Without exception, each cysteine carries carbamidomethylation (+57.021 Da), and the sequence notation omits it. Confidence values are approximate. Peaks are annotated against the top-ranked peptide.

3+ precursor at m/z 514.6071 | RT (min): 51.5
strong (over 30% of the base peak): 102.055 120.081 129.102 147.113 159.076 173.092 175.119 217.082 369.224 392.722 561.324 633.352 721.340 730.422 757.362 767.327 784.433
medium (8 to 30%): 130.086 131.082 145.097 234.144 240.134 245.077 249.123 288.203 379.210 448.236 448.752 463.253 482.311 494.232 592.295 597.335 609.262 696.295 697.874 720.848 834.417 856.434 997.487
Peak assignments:
ion	m/z
y1 +R	175.12
y7++	448.75
y9++ +PK	561.32
y11++ +GS	633.35
y12++ +E	697.87
a2	249.12
imm(E)	102.06
imm(F)	120.08
Best candidate: FEGSPKPEEPLRR
Conf.: 90%
Calculated monoisotopic mass: 1540.7998 Da
Precursor mass error: -0.2 ppm
Intensity explained: 24%
Residues the ladder does not order: G3-S4, P5-K6, P7-R12

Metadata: The material is from Mus musculus. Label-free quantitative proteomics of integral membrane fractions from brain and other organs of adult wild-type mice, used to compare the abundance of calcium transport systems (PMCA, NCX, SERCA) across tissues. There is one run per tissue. The sample: genotype: wild type; material: lung; extract: integral membrane fraction (carbonate-extracted); time: adult. For digestion, trypsin was used.